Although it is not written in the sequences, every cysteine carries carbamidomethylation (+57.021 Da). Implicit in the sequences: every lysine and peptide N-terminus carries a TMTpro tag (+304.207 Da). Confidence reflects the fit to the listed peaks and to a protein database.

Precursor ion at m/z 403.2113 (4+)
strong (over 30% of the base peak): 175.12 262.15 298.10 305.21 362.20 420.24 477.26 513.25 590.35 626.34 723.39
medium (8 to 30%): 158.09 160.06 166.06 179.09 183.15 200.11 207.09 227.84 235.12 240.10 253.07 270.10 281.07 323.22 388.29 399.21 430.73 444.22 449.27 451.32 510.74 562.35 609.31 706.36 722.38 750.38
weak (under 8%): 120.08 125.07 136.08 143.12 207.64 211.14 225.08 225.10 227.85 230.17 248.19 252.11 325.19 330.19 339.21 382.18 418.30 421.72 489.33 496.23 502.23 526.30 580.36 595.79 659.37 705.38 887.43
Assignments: y1 +R at 175.12, y2 +S at 262.15, y3 +H at 399.21, y3++ at 200.11, y4 +N at 513.25, y5 +L at 626.34, y6 +P at 723.39, y6++ at 362.20, y7++ +H at 430.73, y8++ +C at 510.74, y10++ +GL at 595.79, b1 +N[Deamidated] at 420.24, b2 +G at 477.26, b3 +L at 590.35, b4 +C at 750.38, b5 +H at 887.43, b5++ at 444.22, y1-NH3 at 158.09, y3-NH3 at 382.18, y4-NH3 at 496.23, y5-NH3 at 609.31, y6-H2O at 705.38, y6-NH3 at 706.36, y7-H2O++ at 421.72, y8-NH3++ at 502.23, a2 at 449.27, a3 at 562.35, a4 at 722.38, int PL-CO at 183.15, int HS-H2O at 207.09, int PL at 211.14, int HS at 225.10, int HP at 235.12, int NH at 252.11, int CH-CO at 270.10, int CH at 298.10, int PLN at 325.19, intact tag at 305.21
Ranking:
* N[Deamidated]GLCHPLNHSR 0.99
Modifications: deamidation on N1 | Chemical formula: C61[13C]7H109N21[15N]2O20S | Precursor error: +2.8 ppm | Matched intensity: 78% | Bonds covered: 10 of 10 | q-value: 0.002 | Measured neutral mass: 1608.816 Da

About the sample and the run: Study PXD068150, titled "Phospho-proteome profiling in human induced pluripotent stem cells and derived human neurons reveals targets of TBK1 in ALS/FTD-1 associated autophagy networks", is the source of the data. The sample material stems from Homo sapiens. Conditions of this sample: method: TMTpro 18-plex, Orbitrap HCD MS2. The protein sample was treated with trypsin for digestion. The spectra were recorded with HCD fragmentation.